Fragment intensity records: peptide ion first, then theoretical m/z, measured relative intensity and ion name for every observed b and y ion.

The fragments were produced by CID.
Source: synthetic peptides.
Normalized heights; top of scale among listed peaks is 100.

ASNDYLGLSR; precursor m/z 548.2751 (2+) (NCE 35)
mz 159.076 intens 1 b2
mz 175.119 intens 5 y1
mz 262.151 intens 38 y2
mz 273.119 intens 2 b3
mz 375.235 intens 15 y3
mz 388.146 intens 18 b4
mz 432.257 intens 100 y4
mz 469.241 intens 23 y8++
mz 512.757 intens 12 y9++
mz 664.294 intens 33 b6
mz 708.404 intens 47 y6
mz 721.315 intens 7 b7
mz 823.431 intens 21 y7
mz 834.399 intens 25 b8
mz 921.431 intens 5 b9
mz 937.474 intens 19 y8

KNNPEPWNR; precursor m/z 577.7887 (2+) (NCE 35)
mz 175.119 intens 1 y1
mz 227.624 intens 3 b4++
mz 243.145 intens 5 b2
mz 289.162 intens 2 y2
mz 340.672 intens 17 b6++
mz 357.188 intens 8 b3
mz 399.698 intens 7 y6++
mz 456.720 intens 2 y7++
mz 475.241 intens 2 y3
mz 513.741 intens 5 y8++
mz 572.294 intens 50 y4
mz 583.283 intens 1 b5
mz 701.337 intens 5 y5
mz 798.389 intens 100 y6
mz 866.416 intens 2 b7
mz 912.432 intens 39 y7
mz 980.458 intens 4 b8
mz 1026.475 intens 62 y8

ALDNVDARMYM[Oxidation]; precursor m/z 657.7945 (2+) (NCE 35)
mz 300.155 intens 4 b3
mz 329.117 intens 24 y2
mz 401.665 intens 1 y6++
mz 414.198 intens 6 b4
mz 451.199 intens 2 y7++
mz 460.157 intens 16 y3
mz 493.740 intens 5 b9++
mz 508.220 intens 3 y8++
mz 513.267 intens 35 b5
mz 565.734 intens 21 y9++
mz 575.271 intens 13 b10++
mz 616.258 intens 28 y4
mz 622.276 intens 6 y10++
mz 628.294 intens 9 b6
mz 687.295 intens 21 y5
mz 699.331 intens 5 b7
mz 802.322 intens 100 y6
mz 855.432 intens 20 b8
mz 901.391 intens 12 y7
mz 986.472 intens 32 b9
mz 1015.434 intens 10 y8
mz 1130.460 intens 15 y9
mz 1149.536 intens 45 b10

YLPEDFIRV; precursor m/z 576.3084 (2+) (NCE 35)
mz 274.187 intens 1 y2
mz 277.155 intens 11 b2
mz 438.235 intens 100 y7++
mz 517.769 intens 8 b8++
mz 649.367 intens 1 y5
mz 875.462 intens 33 y7
mz 878.429 intens 2 b7

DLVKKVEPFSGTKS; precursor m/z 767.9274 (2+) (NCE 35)
mz 229.118 intens 8 b2
mz 234.145 intens 2 y2
mz 328.187 intens 10 b3
mz 335.193 intens 1 y3
mz 392.214 intens 5 y4
mz 426.709 intens 1 y8++
mz 455.274 intens 2 b8++
mz 456.282 intens 4 b4
mz 479.246 intens 11 y5
mz 528.808 intens 1 b9++
mz 540.290 intens 6 y10++
mz 572.324 intens 2 b10++
mz 584.377 intens 17 b5
mz 600.835 intens 7 b11++
mz 604.338 intens 17 y11++
mz 626.314 intens 3 y6
mz 651.359 intens 5 b12++
mz 653.872 intens 13 y12++
mz 683.445 intens 22 b6
mz 710.414 intens 48 y13++
mz 715.406 intens 100 b13++
mz 723.367 intens 73 y7
mz 812.488 intens 45 b7
mz 852.410 intens 26 y8
mz 909.540 intens 2 b8
mz 951.478 intens 55 y9
mz 1056.609 intens 10 b9
mz 1079.573 intens 55 y10
mz 1143.641 intens 7 b10
mz 1200.662 intens 5 b11
mz 1207.668 intens 14 y11
mz 1301.710 intens 11 b12
mz 1306.737 intens 2 y12

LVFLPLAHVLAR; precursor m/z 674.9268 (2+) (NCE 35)
mz 213.160 intens 4 b2
mz 359.240 intens 3 y3
mz 360.228 intens 21 b3
mz 438.774 intens 26 y8++
mz 446.276 intens 2 b8++
mz 458.309 intens 3 y4
mz 473.312 intens 7 b4
mz 495.810 intens 8 b9++
mz 568.851 intens 30 y10++
mz 570.365 intens 3 b5
mz 595.367 intens 10 y5
mz 618.385 intens 4 y11++
mz 666.405 intens 7 y6
mz 754.486 intens 2 b7
mz 779.489 intens 4 y7
mz 876.541 intens 100 y8
mz 891.545 intens 2 b8
mz 989.625 intens 7 y9
mz 990.614 intens 4 b9
mz 1103.698 intens 1 b10
mz 1136.694 intens 8 y10
mz 1174.735 intens 2 b11

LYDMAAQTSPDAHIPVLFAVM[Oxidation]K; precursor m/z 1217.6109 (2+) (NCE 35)
mz 392.182 intens 2 b3
mz 464.254 intens 4 y4
mz 594.259 intens 4 b5
mz 611.322 intens 7 y5
mz 665.296 intens 7 b6
mz 724.406 intens 9 y6
mz 727.397 intens 2 y13++
mz 793.355 intens 7 b7
mz 823.475 intens 4 y7
mz 855.911 intens 2 b16++
mz 885.466 intens 4 y16++
mz 894.403 intens 9 b8
mz 912.453 intens 7 b17++
mz 920.527 intens 80 y8
mz 956.503 intens 7 y18++
mz 981.435 intens 9 b9
mz 985.988 intens 2 b18++
mz 1021.506 intens 4 b19++
mz 1022.024 intens 29 y19++
mz 1033.611 intens 16 y9
mz 1071.040 intens 7 b20++
mz 1078.487 intens 4 b10
mz 1079.537 intens 9 y20++
mz 1144.558 intens 16 b21++
mz 1161.069 intens 9 y21++
mz 1170.670 intens 13 y10
mz 1193.514 intens 9 b11
mz 1241.708 intens 24 y11
mz 1264.551 intens 4 b12
mz 1356.734 intens 2 y12
mz 1401.610 intens 33 b13
mz 1453.787 intens 51 y13
mz 1514.694 intens 100 b14
mz 1540.819 intens 29 y14
mz 1641.867 intens 27 y15
mz 1710.816 intens 16 b16
mz 1769.925 intens 4 y16
mz 1823.900 intens 16 b17
mz 1840.963 intens 4 y17
mz 1970.968 intens 16 b18